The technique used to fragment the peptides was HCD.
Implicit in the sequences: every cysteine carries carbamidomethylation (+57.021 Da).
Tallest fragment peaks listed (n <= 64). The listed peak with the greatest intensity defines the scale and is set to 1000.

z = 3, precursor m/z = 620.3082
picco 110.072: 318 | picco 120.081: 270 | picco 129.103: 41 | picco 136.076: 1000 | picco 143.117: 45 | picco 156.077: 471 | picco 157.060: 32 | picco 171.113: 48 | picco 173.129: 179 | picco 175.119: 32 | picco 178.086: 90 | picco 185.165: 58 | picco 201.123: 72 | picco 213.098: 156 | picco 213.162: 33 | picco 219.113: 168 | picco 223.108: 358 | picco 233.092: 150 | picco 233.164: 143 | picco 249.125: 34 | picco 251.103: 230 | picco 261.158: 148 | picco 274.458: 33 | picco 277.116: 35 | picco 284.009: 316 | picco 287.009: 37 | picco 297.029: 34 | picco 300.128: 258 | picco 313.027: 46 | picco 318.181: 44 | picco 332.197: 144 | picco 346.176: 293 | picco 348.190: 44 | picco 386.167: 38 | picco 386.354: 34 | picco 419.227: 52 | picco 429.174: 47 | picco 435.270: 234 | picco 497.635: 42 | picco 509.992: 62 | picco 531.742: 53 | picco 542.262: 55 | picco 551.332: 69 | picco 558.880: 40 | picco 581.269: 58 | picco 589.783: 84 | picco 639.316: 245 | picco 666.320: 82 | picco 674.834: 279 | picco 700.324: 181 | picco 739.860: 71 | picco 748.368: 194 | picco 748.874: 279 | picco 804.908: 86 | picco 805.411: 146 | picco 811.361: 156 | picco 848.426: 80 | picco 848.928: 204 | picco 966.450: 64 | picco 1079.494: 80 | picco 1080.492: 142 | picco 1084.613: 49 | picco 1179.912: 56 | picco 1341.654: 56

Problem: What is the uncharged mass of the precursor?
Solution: 1857.903 Da, obtained as 3 × (m/z − 1.00728).

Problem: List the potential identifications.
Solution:
1. YSLFAVVNHQGTLESGH (99%)

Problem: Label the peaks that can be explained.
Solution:
110.07	immonium H
120.08	immonium F
136.08	immonium Y
143.12	internal AV-CO
156.08	y1
171.11	internal AV
173.13	internal SL-CO
201.12	internal SL
213.10	y2
219.11	internal FA
223.11	a2
233.09	b2-H2O
233.16	internal LF-CO
251.10	b2
261.16	internal LF
300.13	y3
318.18	internal FAV
332.20	internal LFA
346.18	b3-H2O
348.19	internal SLF
419.23	internal SLFA
429.17	y4
531.74	y10-NH3^2
542.26	y5
581.27	y11-NH3^2
589.78	y11^2
639.32	y12^2
666.32	y13-NH3^2
674.83	y13^2
700.32	y7
739.86	y14-NH3^2
748.37	y14^2
748.87	y14^2+i
804.91	y15^2
805.41	y15^2+i
811.36	y8-NH3
848.43	y16^2
1079.49	y10

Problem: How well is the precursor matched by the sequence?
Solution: theoretical_mz=620.3076; error=+1.0 ppm.

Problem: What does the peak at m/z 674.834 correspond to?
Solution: The peak at m/z 674.834 comes from y13^2, that is, the last 13 residues (AVVNHQGTLESGH), charge 2+.

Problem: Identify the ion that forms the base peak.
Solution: The ion observed at m/z 136.076 is immonium Y. It represents the immonium ion of tyrosine.

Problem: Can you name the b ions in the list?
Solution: b2.